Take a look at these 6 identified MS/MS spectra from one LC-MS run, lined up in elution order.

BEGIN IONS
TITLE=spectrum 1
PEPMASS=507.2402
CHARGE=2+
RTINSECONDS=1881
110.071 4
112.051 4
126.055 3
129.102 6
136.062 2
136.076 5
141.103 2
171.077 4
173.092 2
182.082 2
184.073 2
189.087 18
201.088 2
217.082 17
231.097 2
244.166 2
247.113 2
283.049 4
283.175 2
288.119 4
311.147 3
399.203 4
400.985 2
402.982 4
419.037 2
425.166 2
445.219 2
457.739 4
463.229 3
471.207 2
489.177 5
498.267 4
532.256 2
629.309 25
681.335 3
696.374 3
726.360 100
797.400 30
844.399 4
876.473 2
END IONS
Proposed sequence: SEAPPREPM
How sure: 0.99
Labelled peaks: 247.113 = y2 | 532.256 = y4 | 629.309 = y5 | 726.360 = y6 | 797.400 = y7 | 399.203 = y7^2 | 217.082 = b2 | 288.119 = b3 | 189.087 = a2 | 173.092 = int(EA-28) | 201.088 = int(EA)

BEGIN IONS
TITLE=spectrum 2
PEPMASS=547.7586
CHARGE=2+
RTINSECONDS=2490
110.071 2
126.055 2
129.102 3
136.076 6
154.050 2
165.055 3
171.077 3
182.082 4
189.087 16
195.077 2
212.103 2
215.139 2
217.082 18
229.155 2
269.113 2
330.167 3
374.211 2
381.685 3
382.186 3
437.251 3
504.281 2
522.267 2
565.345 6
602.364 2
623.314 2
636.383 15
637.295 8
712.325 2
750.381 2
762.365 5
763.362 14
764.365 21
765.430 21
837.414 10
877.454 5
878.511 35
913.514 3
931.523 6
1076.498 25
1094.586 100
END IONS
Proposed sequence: QESLDRPSY
How sure: 0.90
Labelled peaks: 182.082 = y1 | 269.113 = y2 | 522.267 = y4 | 637.295 = y5 | 750.381 = y6 | 837.414 = y7 | 712.325 = b6-17 | 136.076 = imm(Y)
Likely also present: SEIEAKVRY/2 at m/z 547.80, with 217.082 = b2 | 330.167 = b3 | 437.251 = y3 | 565.345 = y4 | 636.383 = y5 | 765.430 = y6 | 878.511 = y7 | 913.514 = b8

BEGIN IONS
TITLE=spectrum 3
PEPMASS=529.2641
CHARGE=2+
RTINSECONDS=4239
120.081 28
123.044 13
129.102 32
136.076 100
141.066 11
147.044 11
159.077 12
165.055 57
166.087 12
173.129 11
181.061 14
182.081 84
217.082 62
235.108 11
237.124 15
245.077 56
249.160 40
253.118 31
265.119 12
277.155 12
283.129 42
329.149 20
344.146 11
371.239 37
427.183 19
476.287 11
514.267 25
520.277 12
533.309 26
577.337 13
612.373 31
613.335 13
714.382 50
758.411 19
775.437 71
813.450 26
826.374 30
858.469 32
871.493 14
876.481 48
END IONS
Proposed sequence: DEVTVGKFY
How sure: 0.99
Labelled peaks: 182.081 = y1 | 329.149 = y2 | 514.267 = y4 | 613.335 = y5 | 714.382 = y6 | 813.450 = y7 | 245.077 = b2 | 344.146 = b3 | 427.183 = b4-18 | 217.082 = a2 | 120.081 = imm(F) | 136.076 = imm(Y)
Likely also present: GEIKIAYTY/2 at m/z 529.28, with 283.129 = y2 | 612.373 = b6 | 758.411 = y6 | 775.437 = b7 | 871.493 = y7 | 876.481 = b8

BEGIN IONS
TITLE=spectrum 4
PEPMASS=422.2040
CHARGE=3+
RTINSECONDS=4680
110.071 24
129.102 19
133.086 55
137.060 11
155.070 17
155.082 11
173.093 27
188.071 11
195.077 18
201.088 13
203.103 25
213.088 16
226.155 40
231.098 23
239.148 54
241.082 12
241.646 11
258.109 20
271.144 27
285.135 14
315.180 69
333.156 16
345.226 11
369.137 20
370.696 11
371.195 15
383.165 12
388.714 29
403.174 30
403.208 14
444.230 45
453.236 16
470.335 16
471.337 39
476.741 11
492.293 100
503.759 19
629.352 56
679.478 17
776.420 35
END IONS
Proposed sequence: EETEFHGLRF
How sure: 0.99
Labelled peaks: 492.293 = y4 | 629.352 = y5 | 315.180 = y5^2 | 776.420 = y6 | 388.714 = y6^2 | 453.236 = y7^2 | 503.759 = y8^2 | 444.230 = y7-18^2 | 241.082 = b2-18 | 231.098 = a2 | 285.135 = int(FH) | 110.071 = imm(H)

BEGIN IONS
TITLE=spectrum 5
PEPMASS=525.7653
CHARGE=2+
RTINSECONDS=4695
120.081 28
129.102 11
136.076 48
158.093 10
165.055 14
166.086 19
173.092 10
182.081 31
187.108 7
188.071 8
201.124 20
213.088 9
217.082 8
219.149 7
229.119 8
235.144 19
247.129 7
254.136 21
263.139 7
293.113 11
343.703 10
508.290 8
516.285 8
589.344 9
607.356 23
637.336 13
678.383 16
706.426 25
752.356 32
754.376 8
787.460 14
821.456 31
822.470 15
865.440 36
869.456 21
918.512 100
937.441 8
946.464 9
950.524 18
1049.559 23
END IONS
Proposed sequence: NALDDRISF
How sure: 0.99
Labelled peaks: 166.086 = y1 | 637.336 = y5 | 752.356 = y6 | 865.440 = y7 | 158.093 = a2 | 120.081 = imm(F)

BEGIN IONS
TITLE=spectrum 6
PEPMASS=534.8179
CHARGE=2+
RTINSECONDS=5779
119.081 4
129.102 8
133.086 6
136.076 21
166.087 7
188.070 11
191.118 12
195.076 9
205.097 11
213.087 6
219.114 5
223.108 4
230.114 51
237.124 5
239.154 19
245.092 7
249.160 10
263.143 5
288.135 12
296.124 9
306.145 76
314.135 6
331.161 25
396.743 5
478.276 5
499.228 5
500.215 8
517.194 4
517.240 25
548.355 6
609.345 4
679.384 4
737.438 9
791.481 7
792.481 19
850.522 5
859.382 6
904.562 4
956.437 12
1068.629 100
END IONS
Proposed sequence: AFIKIKMAF
How sure: 0.90
Labelled peaks: 166.087 = y1 | 237.124 = y2 | 609.345 = y5 | 737.438 = y6 | 850.522 = y7 | 219.114 = b2 | 191.118 = a2 | 1068.629 = precursor

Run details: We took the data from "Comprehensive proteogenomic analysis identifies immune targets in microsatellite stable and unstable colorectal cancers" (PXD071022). The sample was sourced from Homo sapiens. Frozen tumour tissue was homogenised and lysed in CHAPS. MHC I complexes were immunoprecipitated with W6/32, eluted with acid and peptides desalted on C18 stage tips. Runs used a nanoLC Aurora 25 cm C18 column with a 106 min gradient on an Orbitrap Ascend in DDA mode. Sample details: material: primary tumor tissue (sigmoid colon); clinical group: colon adenocarcinoma; extract: HLA class I peptides (W6/32 immunoprecipitation). The experiment did not involve protease digestion of the sample. Recorded on Orbitrap Ascend.